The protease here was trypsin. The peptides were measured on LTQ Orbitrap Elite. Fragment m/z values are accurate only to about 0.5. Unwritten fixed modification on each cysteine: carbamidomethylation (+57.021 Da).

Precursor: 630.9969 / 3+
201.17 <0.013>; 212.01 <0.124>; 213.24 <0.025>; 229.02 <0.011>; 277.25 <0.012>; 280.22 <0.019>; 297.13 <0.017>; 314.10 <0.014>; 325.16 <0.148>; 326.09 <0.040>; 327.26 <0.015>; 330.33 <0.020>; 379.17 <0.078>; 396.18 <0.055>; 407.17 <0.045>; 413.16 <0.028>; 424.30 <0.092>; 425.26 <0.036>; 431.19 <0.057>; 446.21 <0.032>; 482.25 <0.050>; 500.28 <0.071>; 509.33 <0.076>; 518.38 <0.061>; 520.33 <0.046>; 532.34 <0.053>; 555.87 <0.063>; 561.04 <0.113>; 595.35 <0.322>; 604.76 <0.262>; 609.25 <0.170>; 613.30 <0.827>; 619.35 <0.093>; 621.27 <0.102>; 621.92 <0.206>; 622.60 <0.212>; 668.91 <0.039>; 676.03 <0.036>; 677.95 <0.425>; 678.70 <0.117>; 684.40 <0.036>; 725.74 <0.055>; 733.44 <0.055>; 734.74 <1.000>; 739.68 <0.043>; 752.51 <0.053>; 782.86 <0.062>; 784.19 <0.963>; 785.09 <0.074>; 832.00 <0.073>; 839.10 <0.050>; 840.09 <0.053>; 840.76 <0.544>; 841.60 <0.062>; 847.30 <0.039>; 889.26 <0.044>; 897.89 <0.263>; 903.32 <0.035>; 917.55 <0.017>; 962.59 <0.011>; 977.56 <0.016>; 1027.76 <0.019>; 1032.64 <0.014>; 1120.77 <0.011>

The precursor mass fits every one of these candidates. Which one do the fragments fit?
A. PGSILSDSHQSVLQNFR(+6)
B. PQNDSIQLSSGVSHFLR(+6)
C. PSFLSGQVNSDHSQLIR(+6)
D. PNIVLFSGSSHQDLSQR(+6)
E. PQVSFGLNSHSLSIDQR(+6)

Chosen: D (PNIVLFSGSSHQDLSQR(+6)). Match counts for b and y ions: 5 for A, 2 for B, 5 for C, 17 for D and 7 for E.

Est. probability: 99%
Fragment matches: b2 212.01, b3 325.16, y3-NH3 379.17, y3 396.18, b4-NH3 407.17, b4 424.30, b4 M+1 425.26, y4 509.33, b5-NH3 520.33, y9++ 532.34, y11-H2O++ 595.35, y11++ 604.76, y12++ 677.95, b6 684.40, y13++ 734.74, y6 752.51, y14++ 784.19, y15++ 840.76, y16++ 897.89